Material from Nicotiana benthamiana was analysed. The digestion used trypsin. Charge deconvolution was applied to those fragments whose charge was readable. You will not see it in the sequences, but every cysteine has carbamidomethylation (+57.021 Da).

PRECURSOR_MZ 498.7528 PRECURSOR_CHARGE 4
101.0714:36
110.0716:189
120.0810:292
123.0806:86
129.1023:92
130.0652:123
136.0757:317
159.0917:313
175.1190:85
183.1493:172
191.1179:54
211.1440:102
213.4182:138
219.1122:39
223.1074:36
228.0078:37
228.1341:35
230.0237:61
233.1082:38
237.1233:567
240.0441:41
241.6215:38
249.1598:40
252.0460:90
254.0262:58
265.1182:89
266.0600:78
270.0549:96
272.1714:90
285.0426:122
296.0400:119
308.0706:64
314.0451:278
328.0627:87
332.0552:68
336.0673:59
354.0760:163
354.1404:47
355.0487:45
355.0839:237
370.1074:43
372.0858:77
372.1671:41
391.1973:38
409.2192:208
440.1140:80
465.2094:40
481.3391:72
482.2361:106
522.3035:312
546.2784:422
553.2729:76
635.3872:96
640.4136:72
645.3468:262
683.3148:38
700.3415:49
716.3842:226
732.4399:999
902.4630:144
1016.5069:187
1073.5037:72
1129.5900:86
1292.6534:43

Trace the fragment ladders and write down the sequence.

Precursor m/z 498.7528 at 4+ works out to 1990.982 Da neutral mass.

We read the y series from the C-terminus, starting from water plus a proton (19.018):
y1 175.1190: +156.1012 = R
y3 409.2192: +234.1002 = a gap that fits A + Y, or F + S, or H + P (order open)
y4 546.2784: +137.0592 = H
y5 645.3468: +99.0684 = V
y6 716.3842: +71.0374 = A
y7 902.4630: +186.0788 = W
y8 1016.5069: +114.0439 = N
y9 1129.5900: +113.0831 = L/I
y10 1292.6534: +163.0634 = Y
Remainder from the last y ion to MH+: 699.34 = a stretch that the mass alone does not identify

b series, N-terminal end first, starting from the mass of a proton (1.007):
b(n) 482.2361: +481.2288 = a stretch that the mass alone does not identify
b(n) 553.2729: +71.0368 = A
b(n) 700.3415: +147.0686 = F

Reading, N- to C-terminus: (481.2288 Da)AFYLNWAVH(234.1002 Da)R (unresolved stretches are given as masses). L stands for leucine or isoleucine, which have the same mass.

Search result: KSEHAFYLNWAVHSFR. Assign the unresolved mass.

481.2288: KSEH, 481.228 by calculation
234.1002: SF, 234.100 by calculation
The peptide's calculated mass is 1990.980 Da.

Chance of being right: 99%
Interpreted peaks: 110.0716 imm H, 120.0810 imm F, 136.0757 imm Y, 159.0917 imm W, 175.1190 y1, 233.1082 b4-NH3^2, 241.6215 b4^2, 354.1404 internal SEH, 372.1671 internal NWA, 391.1973 internal YLN, 409.2192 y3, 465.2094 b4-NH3, 482.2361 b4, 546.2784 y4, 553.2729 b5, 645.3468 y5, 683.3148 b6-NH3, 700.3415 b6, 716.3842 y6, 902.4630 y7, 1016.5069 y8, 1073.5037 b9-NH3, 1129.5900 y9, 1292.6534 y10